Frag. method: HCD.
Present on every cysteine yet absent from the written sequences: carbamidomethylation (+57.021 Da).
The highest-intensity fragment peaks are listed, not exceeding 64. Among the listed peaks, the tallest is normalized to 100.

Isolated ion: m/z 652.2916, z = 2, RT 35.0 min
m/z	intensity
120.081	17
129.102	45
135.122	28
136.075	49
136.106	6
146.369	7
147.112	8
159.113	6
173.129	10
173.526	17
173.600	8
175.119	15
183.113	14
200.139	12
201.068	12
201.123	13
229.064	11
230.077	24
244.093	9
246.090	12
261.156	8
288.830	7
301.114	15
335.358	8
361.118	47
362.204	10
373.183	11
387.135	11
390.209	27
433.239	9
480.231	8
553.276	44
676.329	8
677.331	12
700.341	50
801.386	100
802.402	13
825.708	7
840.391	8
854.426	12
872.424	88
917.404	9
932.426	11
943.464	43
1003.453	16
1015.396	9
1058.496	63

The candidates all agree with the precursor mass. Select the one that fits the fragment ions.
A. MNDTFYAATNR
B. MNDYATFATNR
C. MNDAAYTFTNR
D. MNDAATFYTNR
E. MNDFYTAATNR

The answer is D. For the b and y ions, the match counts are 6 for A, 6 for B, 8 for C, 10 for D and 6 for E.

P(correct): 99%
Identified fragments:
mz,ion
120.081,imm(F)
136.075,imm(Y)
175.119,y1
229.064,b2-NH3
230.077,int(ND)
246.090,b2
301.114,int(NDA)
361.118,b3
373.183,y3-NH3
390.209,y3
553.276,y4
700.341,y5
801.386,y6
872.424,y7
943.464,y8
1058.496,y9